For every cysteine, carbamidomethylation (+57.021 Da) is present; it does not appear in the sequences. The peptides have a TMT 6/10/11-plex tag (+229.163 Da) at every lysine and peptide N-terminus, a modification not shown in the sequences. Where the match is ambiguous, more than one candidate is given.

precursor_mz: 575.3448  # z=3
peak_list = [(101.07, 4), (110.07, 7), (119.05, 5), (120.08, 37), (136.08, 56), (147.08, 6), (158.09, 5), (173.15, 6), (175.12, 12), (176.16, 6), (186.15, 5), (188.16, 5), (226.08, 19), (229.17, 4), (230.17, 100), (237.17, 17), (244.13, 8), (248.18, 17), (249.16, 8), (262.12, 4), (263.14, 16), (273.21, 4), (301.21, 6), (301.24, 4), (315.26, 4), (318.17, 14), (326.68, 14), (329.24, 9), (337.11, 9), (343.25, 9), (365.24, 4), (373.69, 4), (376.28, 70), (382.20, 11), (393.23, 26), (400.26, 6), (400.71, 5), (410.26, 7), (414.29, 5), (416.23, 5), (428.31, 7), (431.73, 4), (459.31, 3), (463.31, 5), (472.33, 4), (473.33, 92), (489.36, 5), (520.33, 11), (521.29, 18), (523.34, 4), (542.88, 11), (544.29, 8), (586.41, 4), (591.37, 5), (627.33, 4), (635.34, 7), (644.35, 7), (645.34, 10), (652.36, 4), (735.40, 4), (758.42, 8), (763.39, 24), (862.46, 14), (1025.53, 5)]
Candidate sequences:
- YQNQVYLLPK - 99%
Molecular formula: C76[13C]8H132N16[15N]2O20; Monoisotopic mass: 1723.0074 Da; Error: +3.0 ppm; Intensity explained: 55%; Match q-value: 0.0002; Precursor neutral mass: 1723.013 Da
Peak identities:
ion	m/z
imm Q	101.07
imm Y	136.08
intact tag	230.17
y2^2	237.17
internal VY	263.14
a1	365.24
y1	376.28
b1	393.23
y2	473.33
b2	521.29
y3	586.41
b3	635.34
a4	735.40
b4	763.39
b5	862.46
b6	1025.53

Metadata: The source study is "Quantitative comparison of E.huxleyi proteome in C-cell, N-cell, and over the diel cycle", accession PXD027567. The sample material stems from Emiliania huxleyi. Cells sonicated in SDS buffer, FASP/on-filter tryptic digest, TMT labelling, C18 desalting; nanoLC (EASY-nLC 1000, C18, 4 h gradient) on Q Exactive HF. Digestion was done with trypsin. Precursors were fragmented using HCD; instrument: Q Exactive HF.